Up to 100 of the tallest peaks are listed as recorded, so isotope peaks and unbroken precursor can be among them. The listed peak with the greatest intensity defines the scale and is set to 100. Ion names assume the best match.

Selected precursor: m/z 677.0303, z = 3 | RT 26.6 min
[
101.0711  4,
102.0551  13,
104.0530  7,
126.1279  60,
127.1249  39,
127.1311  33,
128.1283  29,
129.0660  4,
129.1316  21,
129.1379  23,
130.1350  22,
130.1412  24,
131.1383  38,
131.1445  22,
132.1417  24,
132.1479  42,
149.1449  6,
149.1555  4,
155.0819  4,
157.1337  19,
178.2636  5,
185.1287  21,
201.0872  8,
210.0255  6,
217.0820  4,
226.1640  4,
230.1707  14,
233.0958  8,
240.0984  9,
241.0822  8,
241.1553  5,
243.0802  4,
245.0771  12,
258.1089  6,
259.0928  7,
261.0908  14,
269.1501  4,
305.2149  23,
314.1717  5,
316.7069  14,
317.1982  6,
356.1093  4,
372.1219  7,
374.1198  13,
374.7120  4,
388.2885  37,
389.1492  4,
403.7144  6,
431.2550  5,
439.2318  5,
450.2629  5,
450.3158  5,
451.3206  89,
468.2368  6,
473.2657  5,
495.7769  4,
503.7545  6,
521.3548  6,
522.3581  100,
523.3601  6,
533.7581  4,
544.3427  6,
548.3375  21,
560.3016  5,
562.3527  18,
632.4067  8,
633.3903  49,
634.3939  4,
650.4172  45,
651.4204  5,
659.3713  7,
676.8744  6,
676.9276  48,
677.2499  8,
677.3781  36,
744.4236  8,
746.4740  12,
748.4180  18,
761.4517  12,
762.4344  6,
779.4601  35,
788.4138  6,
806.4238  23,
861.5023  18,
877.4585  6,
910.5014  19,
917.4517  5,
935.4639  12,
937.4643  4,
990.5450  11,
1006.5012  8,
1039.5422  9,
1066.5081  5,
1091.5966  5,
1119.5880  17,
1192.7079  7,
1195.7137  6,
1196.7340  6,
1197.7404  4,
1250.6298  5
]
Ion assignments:
- y(1) +K[+304.2071], 451.3206
- y(1)^2+, 226.1640
- y(2) +A, 522.3581
- y(3) +Q, 650.4172
- y(4) +E, 779.4601
- y(5) +M, 910.5014
- y(6) +E, 1039.5422
- b(2) +LA, 185.1287
- b(3) +E, 314.1717
- b(4) +K[+304.2071], 746.4740
- b(5) +D, 861.5023
- b(5)^2+, 431.2550
- b(6) +E, 990.5450
- b(6)^2+, 495.7769
- b(7) +E, 1119.5880
- b(7)^2+, 560.3016
- b(8) +M, 1250.6298
- y(3)-H2O, 632.4067
- y(3)-NH3, 633.3903
- y(3)-NH3^2+, 317.1982
- y(4)-H2O, 761.4517
- y(4)-NH3, 762.4344
- a(2), 157.1337
- a(7), 1091.5966
- internal-AE, 201.0872
- internal-DE-CO, 217.0820
- internal-EM-CO, 233.0958
- internal-EQ-H2O, 240.0984
- internal-EE-H2O, 241.0822
- internal-EM-H2O, 243.0802
- internal-DE, 245.0771
- internal-EQ, 258.1089
- internal-EE, 259.0928
- internal-EM, 261.0908
- internal-DEE-H2O, 356.1093
- internal-DEE, 374.1198
- internal-MEQ, 389.1492
- internal-EK[+304.2071]-H2O, 544.3427
- internal-K[+304.2071]D, 548.3375
- internal-EK[+304.2071], 562.3527
- internal-EK[+304.2071]D-H2O, 659.3713
- internal-EK[+304.2071]D, 677.3781
- internal-AEK[+304.2071]D, 748.4180
- internal-EK[+304.2071]DE, 806.4238
- imm. Q, 101.0711
- imm. E, 102.0551
- imm. M, 104.0530
- cleaved tag, 305.2149
- tag reporter, 126.1279
- tag reporter, 127.1249
- tag reporter, 127.1311
- tag reporter, 128.1283
- tag reporter, 129.1316
- tag reporter, 129.1379
- tag reporter, 130.1350
- tag reporter, 130.1412
- tag reporter, 131.1383
- tag reporter, 131.1445
- tag reporter, 132.1417
- tag reporter, 132.1479
- y(2) 13C, 523.3601
- y(3)-NH3 13C, 634.3939
- y(3) 13C, 651.4204
Match: LAEK[+304.2071]DEEMEQAK[+304.2071]
Probability correct: 99%
Modified residues: a TMTpro tag on K4 and a TMTpro tag on K12; Formula: C74[13C]14H147N17[15N]4O30S; Monoisotopic mass: 2028.0695 Da; Residues the ladder does not order: L1-A2

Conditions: The origin of the sample is Mus musculus. Sample conditions: material: heart. Digestion protease: trypsin. Spectra were acquired by HCD fragmentation; the instrument was Orbitrap Fusion Lumos.